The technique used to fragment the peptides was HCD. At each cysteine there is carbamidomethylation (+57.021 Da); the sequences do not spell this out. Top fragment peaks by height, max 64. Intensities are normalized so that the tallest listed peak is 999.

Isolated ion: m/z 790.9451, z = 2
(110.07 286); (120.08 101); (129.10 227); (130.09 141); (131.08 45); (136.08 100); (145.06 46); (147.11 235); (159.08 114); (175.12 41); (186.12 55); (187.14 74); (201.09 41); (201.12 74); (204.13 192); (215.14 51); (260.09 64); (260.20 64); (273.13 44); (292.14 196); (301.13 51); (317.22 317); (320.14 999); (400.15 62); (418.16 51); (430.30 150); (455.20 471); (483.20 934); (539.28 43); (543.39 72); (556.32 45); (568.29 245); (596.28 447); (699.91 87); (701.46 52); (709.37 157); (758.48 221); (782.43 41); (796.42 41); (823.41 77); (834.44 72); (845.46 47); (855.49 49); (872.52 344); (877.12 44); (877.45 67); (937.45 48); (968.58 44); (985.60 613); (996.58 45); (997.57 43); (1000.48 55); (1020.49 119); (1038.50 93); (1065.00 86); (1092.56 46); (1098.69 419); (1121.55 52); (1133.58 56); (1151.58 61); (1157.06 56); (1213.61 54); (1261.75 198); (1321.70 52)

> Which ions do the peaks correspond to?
{"110.07": "imm(H)", "129.10": "y1-H2O", "130.09": "y1-NH3", "131.08": "internal GT-CO", "136.08": "imm(Y)", "147.11": "y1", "159.08": "internal GT", "187.14": "internal TL-CO", "215.14": "internal TL", "260.20": "y2", "273.13": "internal HY-CO", "292.14": "a3", "301.13": "internal HY", "317.22": "y3", "320.14": "b3", "430.30": "y4", "455.20": "a4", "483.20": "b4", "543.39": "y5", "568.29": "a5", "596.28": "b5", "699.91": "y13++", "701.46": "y7", "709.37": "b6", "758.48": "y8", "782.43": "precursor-NH3++", "823.41": "b7", "855.49": "y9-NH3", "872.52": "y9", "937.45": "b9", "968.58": "y10-NH3", "985.60": "y10", "1020.49": "b10-H2O", "1038.50": "b10", "1098.69": "y11", "1133.58": "b11-H2O", "1151.58": "b11", "1261.75": "y12", "1321.70": "b13"}

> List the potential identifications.
- [-17.0265]-QAHYILNGGTLLGLK - 0.99

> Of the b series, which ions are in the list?
b3, b4, b5, b6, b7, b9, b10, b11 and b13.

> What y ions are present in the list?
y1, y2, y3, y4, y5, y7, y8, y9, y10, y11, y12 and y13.

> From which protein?
Alpha-2-macroglobulin (A2M, P01023), residues 477 to 491.